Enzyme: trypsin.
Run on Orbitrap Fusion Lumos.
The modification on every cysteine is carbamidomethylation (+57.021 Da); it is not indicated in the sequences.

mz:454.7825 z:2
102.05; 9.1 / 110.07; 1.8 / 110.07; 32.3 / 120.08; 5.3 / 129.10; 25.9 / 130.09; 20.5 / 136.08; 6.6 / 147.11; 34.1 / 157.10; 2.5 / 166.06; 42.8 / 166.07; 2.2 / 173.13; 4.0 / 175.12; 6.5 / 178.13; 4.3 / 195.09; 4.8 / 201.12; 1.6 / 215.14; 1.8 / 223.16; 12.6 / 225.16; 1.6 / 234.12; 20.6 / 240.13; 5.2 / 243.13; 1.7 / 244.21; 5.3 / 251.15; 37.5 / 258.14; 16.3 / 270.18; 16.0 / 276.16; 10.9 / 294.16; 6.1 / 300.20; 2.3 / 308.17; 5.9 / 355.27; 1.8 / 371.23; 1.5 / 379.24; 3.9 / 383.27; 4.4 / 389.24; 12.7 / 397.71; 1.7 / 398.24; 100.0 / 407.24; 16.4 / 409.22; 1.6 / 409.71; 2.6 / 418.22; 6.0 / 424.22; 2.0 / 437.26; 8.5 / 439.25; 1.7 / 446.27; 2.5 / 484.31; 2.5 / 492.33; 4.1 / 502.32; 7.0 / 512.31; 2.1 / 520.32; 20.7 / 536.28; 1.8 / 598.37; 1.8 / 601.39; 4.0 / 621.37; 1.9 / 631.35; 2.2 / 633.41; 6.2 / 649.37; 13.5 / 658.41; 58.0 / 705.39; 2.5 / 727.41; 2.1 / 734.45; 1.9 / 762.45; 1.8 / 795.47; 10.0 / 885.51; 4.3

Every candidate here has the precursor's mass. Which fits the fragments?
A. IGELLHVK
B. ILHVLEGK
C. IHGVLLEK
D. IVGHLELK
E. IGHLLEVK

C, i.e. IHGVLLEK. Matched fragment ions of the b and y series: 4 for A, 4 for B, 14 for C, 10 for D and 6 for E.

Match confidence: confident
Ion assignments: 102.05: E immonium, 110.07: H immonium, 129.10: y1-H2O, 130.09: y1-NH3, 147.11: y1, 157.10: int(GV), 195.09: int(HG), 215.14: int(LE-CO), 223.16: a2, 243.13: int(LE), 251.15: b2, 258.14: y2-H2O, 270.18: int(GVL), 276.16: y2, 294.16: int(HGV), 308.17: b3, 371.23: y3-H2O, 379.24: a4, 383.27: int(GVLL), 389.24: y3, 398.24: y7++, 407.24: b4, 484.31: y4-H2O, 492.33: a5, 502.32: y4, 520.32: b5, 601.39: y5, 633.41: b6, 658.41: y6, 734.45: a7, 762.45: b7, 795.47: y7